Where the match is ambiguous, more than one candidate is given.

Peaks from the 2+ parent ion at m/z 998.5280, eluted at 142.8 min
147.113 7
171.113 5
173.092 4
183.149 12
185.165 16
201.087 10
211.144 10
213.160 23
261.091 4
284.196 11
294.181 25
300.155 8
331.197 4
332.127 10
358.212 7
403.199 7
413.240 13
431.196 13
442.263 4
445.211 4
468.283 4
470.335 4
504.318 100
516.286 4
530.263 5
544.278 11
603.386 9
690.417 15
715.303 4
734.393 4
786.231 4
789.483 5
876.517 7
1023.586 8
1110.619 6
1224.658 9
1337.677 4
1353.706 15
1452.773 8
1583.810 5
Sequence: IVAEMVENSFSVSVPIFK, 99%
Mods: none
Calculated monoisotopic mass: 1995.0387 Da
Mass error: +1.4 ppm
Matched intensity: 89%
Cleavages seen: 15 of 17
Source protein: Vigilin (HDLBP, A0A671VJ82)
Residues whose order the peaks leave open: I1-V2, P15-I16
Labelled peaks:
504.32	y4
294.18	y2
213.16	b2
185.17	a2
690.42	y6
1353.71	y12
431.20	int(VAEM)
413.24	b4
183.15	int(PI-28)
544.28	b5
284.20	b3
211.14	int(PI)
332.13	int(AEM)
201.09	int(AE)
1224.66	y11
603.39	y5
300.16	int(VAE)
1023.59	y9
1452.77	y13
876.52	y8
147.11	y1
358.21	int(PIF)
1110.62	y10
171.11	int(VA)
1583.81	y14
789.48	y7
516.29	a5
261.09	int(EM)
173.09	int(AE-28)

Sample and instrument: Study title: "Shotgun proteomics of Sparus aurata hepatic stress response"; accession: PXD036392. Taxonomy: Sparus aurata. Sample conditions: material: liver; trial: net handling; time: 45 days. The digest was prepared with trypsin. Analysis was carried out on Q Exactive.